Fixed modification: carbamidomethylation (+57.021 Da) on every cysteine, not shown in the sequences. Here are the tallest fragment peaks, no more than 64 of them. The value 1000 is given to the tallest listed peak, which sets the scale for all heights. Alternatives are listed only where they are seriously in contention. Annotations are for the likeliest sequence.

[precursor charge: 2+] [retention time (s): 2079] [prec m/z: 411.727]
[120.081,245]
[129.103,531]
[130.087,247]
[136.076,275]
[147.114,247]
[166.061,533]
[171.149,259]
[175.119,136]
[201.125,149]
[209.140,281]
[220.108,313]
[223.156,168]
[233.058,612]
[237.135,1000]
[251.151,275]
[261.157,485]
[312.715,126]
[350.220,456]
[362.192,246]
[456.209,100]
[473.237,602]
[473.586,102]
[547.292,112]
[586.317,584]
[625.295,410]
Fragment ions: 147.114 (y1), 261.157 (y2), 473.237 (y4), 586.317 (y5), 362.192 (y6²⁺), 237.135 (b2), 350.220 (b3), 129.103 (y1-H2O), 130.087 (y1-NH3), 456.209 (y4-NH3), 209.140 (a2), 223.156 (internal-HL-CO), 251.151 (internal-HL)
Candidates, best first:
1. VHLPDNK (firm, 99%)
Modifications: none
Molecular formula: C36H59N11O11
Matched intensity: 61%
Bond coverage: 5 of 6
From protein: DNA, SC038 (AO090038000258, Q2U2Z5)
Position in protein: 91-97
Species: Aspergillus oryzae
Observed mass: 821.439 Da
Termini: one end was not made by the enzyme

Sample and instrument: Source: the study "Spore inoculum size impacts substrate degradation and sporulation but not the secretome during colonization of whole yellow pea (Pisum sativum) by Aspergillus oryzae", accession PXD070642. Species in the dataset: Lathyrus oleraceus and Aspergillus oryzae RIB40. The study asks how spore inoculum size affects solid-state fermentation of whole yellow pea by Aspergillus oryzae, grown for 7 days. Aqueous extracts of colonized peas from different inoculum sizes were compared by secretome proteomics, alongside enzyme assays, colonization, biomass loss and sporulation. Aqueous extracts of colonized peas; SDC lysis, TCEP/CAA reduction-alkylation, Lys-C/trypsin digestion, C18 cleanup; nanoLC C18 85 min gradient, Orbitrap Exploris 480 DDA HCD, technical triplicates. Sample details: material: aqueous extract of colonized pea; time: 7 days; medium: whole yellow pea (solid-state fermentation). The digestion used trypsin. MS instrument: Orbitrap Exploris 480.